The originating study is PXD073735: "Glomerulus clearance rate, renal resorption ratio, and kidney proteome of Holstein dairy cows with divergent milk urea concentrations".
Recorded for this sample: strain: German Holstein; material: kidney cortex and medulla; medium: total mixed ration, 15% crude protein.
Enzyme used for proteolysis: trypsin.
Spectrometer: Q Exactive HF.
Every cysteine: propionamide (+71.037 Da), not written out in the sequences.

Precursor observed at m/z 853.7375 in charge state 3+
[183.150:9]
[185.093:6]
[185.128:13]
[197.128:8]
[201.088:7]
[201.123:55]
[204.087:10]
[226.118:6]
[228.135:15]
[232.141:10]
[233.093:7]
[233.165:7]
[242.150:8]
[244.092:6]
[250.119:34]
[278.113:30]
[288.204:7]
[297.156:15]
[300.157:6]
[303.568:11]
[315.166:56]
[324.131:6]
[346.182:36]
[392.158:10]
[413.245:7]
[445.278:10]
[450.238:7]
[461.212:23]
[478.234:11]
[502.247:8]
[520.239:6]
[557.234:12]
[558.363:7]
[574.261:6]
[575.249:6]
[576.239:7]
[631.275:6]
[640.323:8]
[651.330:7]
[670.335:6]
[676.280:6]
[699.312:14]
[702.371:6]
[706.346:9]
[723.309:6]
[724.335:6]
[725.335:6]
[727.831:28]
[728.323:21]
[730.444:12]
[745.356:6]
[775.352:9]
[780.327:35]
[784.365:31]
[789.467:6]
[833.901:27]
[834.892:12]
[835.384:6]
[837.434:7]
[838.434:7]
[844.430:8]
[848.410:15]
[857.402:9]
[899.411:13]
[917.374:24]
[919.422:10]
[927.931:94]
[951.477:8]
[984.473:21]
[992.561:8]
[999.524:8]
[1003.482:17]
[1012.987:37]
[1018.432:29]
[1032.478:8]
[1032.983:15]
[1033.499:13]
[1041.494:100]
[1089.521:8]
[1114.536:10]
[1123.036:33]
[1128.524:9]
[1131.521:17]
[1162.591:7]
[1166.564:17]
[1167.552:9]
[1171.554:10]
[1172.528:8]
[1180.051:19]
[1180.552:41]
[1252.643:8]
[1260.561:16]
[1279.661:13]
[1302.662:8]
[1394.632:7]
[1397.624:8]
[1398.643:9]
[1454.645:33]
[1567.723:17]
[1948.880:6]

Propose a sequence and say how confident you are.
* SLNYGGIGMVIGHEITHGFDDNGR - firm, 99%

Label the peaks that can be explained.
201.123 b2, 228.135 internal LN, 232.141 y2, 250.119 internal NY-CO, 278.113 internal NY, 297.156 b3-H2O, 315.166 b3, 324.131 internal GHE, 346.182 y3, 392.158 internal NYGG, 450.238 a4, 461.212 y4, 478.234 b4, 574.261 b6-H2O, 575.249 b6-NH3, 576.239 y5, 699.312 y12^2, 706.346 b14-NH3^2, 723.309 y6, 727.831 y13^2, 745.356 b8-NH3, 775.352 y14-H2O^2, 780.327 y7, 784.365 y14^2, 833.901 y15^2, 899.411 y16^2, 917.374 y8, 919.422 y17-NH3^2, 927.931 y17^2, 984.473 y18^2, 1012.987 y19^2, 1018.432 y9, 1032.478 y20-H2O^2, 1032.983 y20-NH3^2, 1041.494 y20^2, 1123.036 y21^2, 1131.521 y10, 1162.591 b12, 1180.051 y22^2, 1180.552 y22^2 M+1, 1260.561 y11, 1397.624 y12, 1454.645 y13, 1567.723 y14

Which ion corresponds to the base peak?
The annotation at m/z 1041.494 is y20^2, which stands for the last 20 residues (GGIGMVIGHEITHGFDDNGR), charge 2+.